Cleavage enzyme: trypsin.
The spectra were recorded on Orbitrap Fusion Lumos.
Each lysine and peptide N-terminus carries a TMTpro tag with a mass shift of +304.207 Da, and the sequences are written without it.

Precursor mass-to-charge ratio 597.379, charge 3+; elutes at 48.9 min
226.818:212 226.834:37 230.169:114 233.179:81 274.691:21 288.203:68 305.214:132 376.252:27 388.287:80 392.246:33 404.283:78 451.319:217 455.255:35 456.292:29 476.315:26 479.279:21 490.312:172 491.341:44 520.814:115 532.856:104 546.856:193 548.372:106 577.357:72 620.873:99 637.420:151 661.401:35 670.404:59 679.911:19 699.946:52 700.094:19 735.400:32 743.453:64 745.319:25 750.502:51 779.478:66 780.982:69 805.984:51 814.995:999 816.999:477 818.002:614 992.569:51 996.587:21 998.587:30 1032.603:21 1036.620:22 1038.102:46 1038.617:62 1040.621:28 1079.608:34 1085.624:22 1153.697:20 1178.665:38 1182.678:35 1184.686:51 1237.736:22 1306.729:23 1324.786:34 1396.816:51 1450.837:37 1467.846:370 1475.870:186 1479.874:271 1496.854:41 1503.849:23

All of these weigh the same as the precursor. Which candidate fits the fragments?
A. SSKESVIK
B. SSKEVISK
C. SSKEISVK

C, i.e. SSKEISVK. Looking at matched b and y ions, we get 9 for A, 9 for B and 13 for C.

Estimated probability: 99%
Interpreted peaks: 305.214 is cleaved tag; 392.246 is b1; 451.319 is y1; 456.292 is b3^2; 479.279 is b2; 520.814 is b4^2; 577.357 is b5^2; 620.873 is b6^2; 637.420 is y3; 661.401 is b7-H2O^2; 670.404 is b7^2; 699.946 is y7^2; 750.502 is y4; 1040.621 is b4; 1153.697 is b5